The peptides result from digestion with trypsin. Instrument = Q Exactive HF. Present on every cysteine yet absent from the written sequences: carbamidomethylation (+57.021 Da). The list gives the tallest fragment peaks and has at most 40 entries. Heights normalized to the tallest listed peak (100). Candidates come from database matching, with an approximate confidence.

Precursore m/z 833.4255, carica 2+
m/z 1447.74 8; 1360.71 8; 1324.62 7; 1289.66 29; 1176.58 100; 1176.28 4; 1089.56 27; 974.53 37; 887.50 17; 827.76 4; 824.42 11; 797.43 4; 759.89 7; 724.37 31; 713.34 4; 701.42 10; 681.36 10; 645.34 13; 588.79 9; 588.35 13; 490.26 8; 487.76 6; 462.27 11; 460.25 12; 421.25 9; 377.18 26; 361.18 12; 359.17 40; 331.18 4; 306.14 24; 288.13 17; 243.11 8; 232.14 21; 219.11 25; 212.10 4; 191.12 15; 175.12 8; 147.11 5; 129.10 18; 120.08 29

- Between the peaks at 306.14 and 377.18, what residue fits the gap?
  The gap amounts to 71.04; the matching residue is alanine (A) at residue mass 71.04.

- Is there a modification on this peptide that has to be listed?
  None to report.

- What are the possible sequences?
  * FASAISDSGEIKVEGR, almost certain, 99%

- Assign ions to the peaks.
  175.12 [y1] | 232.14 [y2] | 361.18 [y3] | 460.25 [y4] | 588.35 [y5] | 701.42 [y6] | 887.50 [y8] | 974.53 [y9] | 487.76 [y9^2] | 1089.56 [y10] | 1176.58 [y11] | 588.79 [y11^2] | 1289.66 [y12] | 645.34 [y12^2] | 1360.71 [y13] | 1447.74 [y14] | 724.37 [y14^2] | 759.89 [y15^2] | 219.11 [b2] | 306.14 [b3] | 377.18 [b4] | 490.26 [b5] | 288.13 [b3-18] | 359.17 [b4-18] | 191.12 [a2] | 462.27 [a5] | 824.42 [parent-18^2] | 120.08 [immonium F]

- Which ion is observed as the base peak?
  That peak, m/z 1176.58, is y11: the last 11 residues (SDSGEIKVEGR), charge 1+.

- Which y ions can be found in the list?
  y1, y2, y3, y4, y5, y6, y8, y9, y10, y11, y12, y13, y14 and y15.